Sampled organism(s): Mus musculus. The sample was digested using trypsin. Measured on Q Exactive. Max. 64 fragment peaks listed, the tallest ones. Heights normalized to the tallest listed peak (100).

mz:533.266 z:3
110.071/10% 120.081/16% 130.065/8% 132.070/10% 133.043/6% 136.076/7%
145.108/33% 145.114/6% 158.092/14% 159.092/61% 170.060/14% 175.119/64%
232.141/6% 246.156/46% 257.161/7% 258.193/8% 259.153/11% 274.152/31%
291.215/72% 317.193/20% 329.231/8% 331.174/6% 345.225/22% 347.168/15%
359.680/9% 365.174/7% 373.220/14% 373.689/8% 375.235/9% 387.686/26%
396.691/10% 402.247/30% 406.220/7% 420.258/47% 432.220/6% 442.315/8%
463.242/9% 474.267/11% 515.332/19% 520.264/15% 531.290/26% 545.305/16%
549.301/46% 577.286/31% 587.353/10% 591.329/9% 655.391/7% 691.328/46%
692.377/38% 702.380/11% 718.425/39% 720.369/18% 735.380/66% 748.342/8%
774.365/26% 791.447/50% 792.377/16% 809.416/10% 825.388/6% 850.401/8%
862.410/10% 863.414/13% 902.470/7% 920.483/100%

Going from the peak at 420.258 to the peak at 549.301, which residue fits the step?
With a residue mass of 129.043, glutamate (E) matches the gap of 129.043.

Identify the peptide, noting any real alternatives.
(+144.10)-NFGGGNTAWEEK(+144.10)
Match confidence: 99%
Alternatives: none

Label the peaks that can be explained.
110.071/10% [?] 120.081/16% [imm F] 130.065/8% [?] 132.070/10% [?] 133.043/6% [?] 136.076/7% [?]
145.108/33% [intact tag] 145.114/6% [?] 158.092/14% [?] 159.092/61% [imm W] 170.060/14% [?] 175.119/64% [?]
232.141/6% [?] 246.156/46% [?] 257.161/7% [?] 258.193/8% [?] 259.153/11% [b1] 274.152/31% [?]
291.215/72% [y1] 317.193/20% [?] 329.231/8% [?] 331.174/6% [?] 345.225/22% [?] 347.168/15% [?]
359.680/9% [y4-NH3^2] 365.174/7% [?] 373.220/14% [?] 373.689/8% [?] 375.235/9% [?] 387.686/26% [?]
396.691/10% [?] 402.247/30% [y2-H2O] 406.220/7% [b2] 420.258/47% [y2] 432.220/6% [?] 442.315/8% [?]
463.242/9% [b3] 474.267/11% [?] 515.332/19% [?] 520.264/15% [b4] 531.290/26% [y3-H2O] 545.305/16% [?]
549.301/46% [y3] 577.286/31% [b5] 587.353/10% [?] 591.329/9% [?] 655.391/7% [?] 691.328/46% [b6]
692.377/38% [?] 702.380/11% [?] 718.425/39% [?] 720.369/18% [?] 735.380/66% [y4] 748.342/8% [?]
774.365/26% [b7-H2O] 791.447/50% [?] 792.377/16% [b7] 809.416/10% [?] 825.388/6% [?] 850.401/8% [?]
862.410/10% [?] 863.414/13% [b8] 902.470/7% [?] 920.483/100% [?]

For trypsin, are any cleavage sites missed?
No missed cleavages.